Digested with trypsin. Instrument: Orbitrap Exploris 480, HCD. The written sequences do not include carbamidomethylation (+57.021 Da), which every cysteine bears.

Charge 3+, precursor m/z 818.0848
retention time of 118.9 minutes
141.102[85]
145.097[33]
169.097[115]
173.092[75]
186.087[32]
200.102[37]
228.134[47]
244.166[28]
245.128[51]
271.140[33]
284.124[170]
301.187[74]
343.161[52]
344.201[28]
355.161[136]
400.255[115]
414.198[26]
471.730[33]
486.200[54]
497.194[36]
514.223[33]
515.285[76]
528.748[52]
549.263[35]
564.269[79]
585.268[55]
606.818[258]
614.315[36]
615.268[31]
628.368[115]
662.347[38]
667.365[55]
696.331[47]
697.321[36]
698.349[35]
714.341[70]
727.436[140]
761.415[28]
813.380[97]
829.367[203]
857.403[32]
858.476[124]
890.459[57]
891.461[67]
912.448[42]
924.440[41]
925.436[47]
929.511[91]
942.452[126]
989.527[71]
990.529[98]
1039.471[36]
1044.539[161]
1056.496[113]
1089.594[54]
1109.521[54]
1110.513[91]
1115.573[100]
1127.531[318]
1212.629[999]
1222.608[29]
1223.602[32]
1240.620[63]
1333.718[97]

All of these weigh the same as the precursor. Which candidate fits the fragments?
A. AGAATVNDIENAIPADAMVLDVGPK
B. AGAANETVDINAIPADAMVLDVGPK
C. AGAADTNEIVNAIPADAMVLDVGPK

Option B: AGAANETVDINAIPADAMVLDVGPK.

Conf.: confident, 99%
Peak identities:
mz,ion
141.102,internal PA-CO
169.097,internal PA
186.087,internal AN
200.102,b3
228.134,internal IN
244.166,y2
271.140,b4
284.124,internal PAD
301.187,y3
343.161,internal DIN
344.201,internal MVL
355.161,internal PADA
400.255,y4
414.198,internal DINA
486.200,internal PADAM
497.194,b6-NH3
514.223,b6
515.285,y5
585.268,internal PADAMV
606.818,y12 2+
615.268,b7
628.368,y6
696.331,b8-H2O
697.321,b8-NH3
714.341,b8
727.436,y7
829.367,b9
858.476,y8
924.440,b10-H2O
925.436,b10-H2O isotope
929.511,y9
942.452,b10
1039.471,b11-NH3
1044.539,y10
1056.496,b11
1109.521,b12-H2O
1110.513,b12-NH3
1115.573,y11
1127.531,b12
1212.629,y12
1222.608,b13-H2O
1223.602,b13-H2O isotope
1240.620,b13
Likely also present: TAEPFVVEVLSEASR (2+, m/z 817.42): b2 173.092, y5 549.263, y6 662.347, y7 761.415, y8 890.459, y9 989.527